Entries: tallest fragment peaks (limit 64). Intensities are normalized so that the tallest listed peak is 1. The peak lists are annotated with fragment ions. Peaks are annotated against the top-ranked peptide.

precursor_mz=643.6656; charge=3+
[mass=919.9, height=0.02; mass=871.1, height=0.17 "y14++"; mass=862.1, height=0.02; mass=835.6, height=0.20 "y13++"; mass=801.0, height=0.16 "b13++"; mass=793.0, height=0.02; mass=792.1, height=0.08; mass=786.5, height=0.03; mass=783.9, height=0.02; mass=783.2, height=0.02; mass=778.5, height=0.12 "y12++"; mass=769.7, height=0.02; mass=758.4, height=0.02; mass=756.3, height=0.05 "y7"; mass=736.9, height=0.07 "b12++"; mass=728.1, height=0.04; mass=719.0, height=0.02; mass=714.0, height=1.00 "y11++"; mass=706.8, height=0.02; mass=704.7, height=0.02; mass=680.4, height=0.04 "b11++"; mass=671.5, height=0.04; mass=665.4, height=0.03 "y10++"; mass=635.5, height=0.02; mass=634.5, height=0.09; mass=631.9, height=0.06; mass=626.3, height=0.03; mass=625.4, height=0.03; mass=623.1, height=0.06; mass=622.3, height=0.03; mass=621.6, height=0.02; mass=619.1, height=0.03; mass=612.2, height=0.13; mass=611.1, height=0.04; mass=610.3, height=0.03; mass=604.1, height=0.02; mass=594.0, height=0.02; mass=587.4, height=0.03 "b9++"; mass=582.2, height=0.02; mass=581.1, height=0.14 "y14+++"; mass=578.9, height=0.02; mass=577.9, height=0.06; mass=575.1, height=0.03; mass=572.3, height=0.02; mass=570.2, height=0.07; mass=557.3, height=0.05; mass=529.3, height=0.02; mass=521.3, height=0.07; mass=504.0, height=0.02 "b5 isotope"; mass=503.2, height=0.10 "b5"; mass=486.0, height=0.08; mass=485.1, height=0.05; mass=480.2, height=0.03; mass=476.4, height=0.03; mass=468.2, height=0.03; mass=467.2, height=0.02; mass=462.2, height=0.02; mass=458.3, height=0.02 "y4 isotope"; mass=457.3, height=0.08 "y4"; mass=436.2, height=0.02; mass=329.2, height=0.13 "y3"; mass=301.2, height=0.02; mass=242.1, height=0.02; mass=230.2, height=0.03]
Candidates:
  TSANEPSEK(+229.16)DALQPGR [99%]
Molecular formula: C77[13C]4H134N23[15N]O30
Calculated monoisotopic mass: 1927.9802 Da
Precursor mass error: -2.7 ppm
Matched intensity: 58%
Cleavages seen: 9 of 15
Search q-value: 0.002
Measured neutral mass: 1927.975 Da

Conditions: The biological source of the sample is Rattus norvegicus. Sample conditions: strain: Han Wistar (RjHan:WI); time: 12 weeks on diet; diet: CDAA and CSAA animals mixed in one TMT plex. Digestion enzyme: trypsin. The mass spectrometer used was Orbitrap Fusion Lumos, with CID as the fragmentation method. Fragment m/z values are accurate only to about 0.5.